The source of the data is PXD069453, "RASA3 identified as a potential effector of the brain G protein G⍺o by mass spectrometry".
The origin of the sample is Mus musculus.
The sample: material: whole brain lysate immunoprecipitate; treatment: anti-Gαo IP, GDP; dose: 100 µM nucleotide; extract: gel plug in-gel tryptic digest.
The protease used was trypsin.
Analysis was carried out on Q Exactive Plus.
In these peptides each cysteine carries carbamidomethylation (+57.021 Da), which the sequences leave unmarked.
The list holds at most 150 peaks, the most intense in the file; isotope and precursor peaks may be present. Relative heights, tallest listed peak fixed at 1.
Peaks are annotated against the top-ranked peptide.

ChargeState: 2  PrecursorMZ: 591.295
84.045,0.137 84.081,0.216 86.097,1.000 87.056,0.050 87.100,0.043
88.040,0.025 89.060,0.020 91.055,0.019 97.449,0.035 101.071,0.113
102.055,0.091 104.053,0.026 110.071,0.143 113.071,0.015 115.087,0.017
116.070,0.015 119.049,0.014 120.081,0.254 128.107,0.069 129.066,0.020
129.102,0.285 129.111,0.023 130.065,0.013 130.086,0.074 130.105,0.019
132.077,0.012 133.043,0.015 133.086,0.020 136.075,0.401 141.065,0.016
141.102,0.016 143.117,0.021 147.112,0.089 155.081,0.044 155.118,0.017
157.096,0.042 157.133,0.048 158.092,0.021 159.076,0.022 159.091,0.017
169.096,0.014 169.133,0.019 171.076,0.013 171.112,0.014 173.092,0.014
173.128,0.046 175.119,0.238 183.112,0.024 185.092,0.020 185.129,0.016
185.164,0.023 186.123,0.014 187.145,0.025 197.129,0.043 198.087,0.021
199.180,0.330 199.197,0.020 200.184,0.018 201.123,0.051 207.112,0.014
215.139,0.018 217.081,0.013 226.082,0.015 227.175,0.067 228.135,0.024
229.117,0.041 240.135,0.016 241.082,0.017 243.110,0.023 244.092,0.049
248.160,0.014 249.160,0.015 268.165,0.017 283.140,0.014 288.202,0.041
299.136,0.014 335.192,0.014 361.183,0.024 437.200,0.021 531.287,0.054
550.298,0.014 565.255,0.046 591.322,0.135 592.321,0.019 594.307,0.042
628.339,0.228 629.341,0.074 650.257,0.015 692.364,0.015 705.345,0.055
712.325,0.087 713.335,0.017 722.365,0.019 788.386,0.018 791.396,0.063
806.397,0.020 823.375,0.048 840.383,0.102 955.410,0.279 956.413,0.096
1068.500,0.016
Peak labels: imm L/I 86.097 | a2 199.180 | y7 955.410 | imm F 120.081 | y1 175.119 | imm Q-NH3 84.045 | imm Q 101.071 | y6 840.383 | y7 isotope 956.413 | y5 712.325 | b2 227.175 | internal-ID-CO 201.123 | internal-DQ 244.092 | y4 565.255 | imm L/I isotope 87.100 | internal-ID 229.117 | imm M 104.053 | imm D 88.040 | y3 437.200 | y1-NH3 158.092 | a2 isotope 200.184 | y5 isotope 713.335 | y8 1068.500
Match: LIDQFQMMR (almost certain)
Elemental formula: C51H84N14O14S2 | Calculated mass: 1180.5733 Da | Share of listed intensity explained: 48% | Cleavages seen: 7 of 8 | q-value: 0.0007 | From protein: Dedicator of cytokinesis protein 3 (Dock3, Q8CIQ7) | Location: 1612-1620 | Neutral mass: 1180.575 Da